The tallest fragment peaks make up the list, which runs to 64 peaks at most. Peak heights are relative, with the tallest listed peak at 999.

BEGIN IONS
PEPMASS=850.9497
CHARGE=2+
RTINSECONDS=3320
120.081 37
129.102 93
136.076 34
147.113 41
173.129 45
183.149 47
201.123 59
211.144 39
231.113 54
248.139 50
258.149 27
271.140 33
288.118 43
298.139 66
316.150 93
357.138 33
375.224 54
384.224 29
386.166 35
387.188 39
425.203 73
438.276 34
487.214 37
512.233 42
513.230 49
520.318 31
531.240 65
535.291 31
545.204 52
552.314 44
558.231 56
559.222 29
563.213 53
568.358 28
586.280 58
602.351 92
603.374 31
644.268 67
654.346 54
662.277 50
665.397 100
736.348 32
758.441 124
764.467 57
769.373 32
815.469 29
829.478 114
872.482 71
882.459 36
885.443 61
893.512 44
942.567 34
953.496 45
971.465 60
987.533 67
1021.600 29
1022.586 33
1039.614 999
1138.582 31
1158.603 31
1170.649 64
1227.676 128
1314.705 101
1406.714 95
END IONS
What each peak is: y1 at 147.113; y3 at 375.224; y5 at 602.351; y7 at 758.441; y8 at 829.478; y9 at 942.567; y10 at 1039.614; y11 at 1170.649; y12 at 1227.676; y13 at 1314.705; b2 at 201.123; b3 at 316.150; b4 at 387.188; b6 at 531.240; b7 at 662.277; y1-H2O at 129.102; y10-H2O at 1021.600; y10-NH3 at 1022.586; b3-H2O at 298.139; b6-H2O at 513.230; b7-H2O at 644.268; a2 at 173.129; int(PL-CO) at 183.149; int(PL) at 211.144; int(GVN) at 271.140; int(TDA) at 288.118; int(GVNI) at 384.224; int(PLAGVN) at 552.314
Candidate sequences:
#1 VTDASGMPLAGVNIVEK, probability 99%
PTMs: none
Theoretical neutral mass: 1699.8815 Da
Intensity explained: 62%
Cleavages seen: 12 of 16
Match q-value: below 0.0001
Observed mass: 1699.885 Da
Order not shown by the fragments: V1-T2, G11-V12, N13-I14, V15-E16

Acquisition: Sample: Maribacter sp. MAR_2009_72. The sample: strain: MAR_2009_72 (DSM 29384); material: cells; medium: HaHa_100V with 0.3 g/L casamino acids; treatment: galactose; dose: 2 g/L; time: harvest at OD600 0.25. The protein sample was treated with trypsin for digestion. How were the spectra acquired? On Q Exactive HF, using HCD.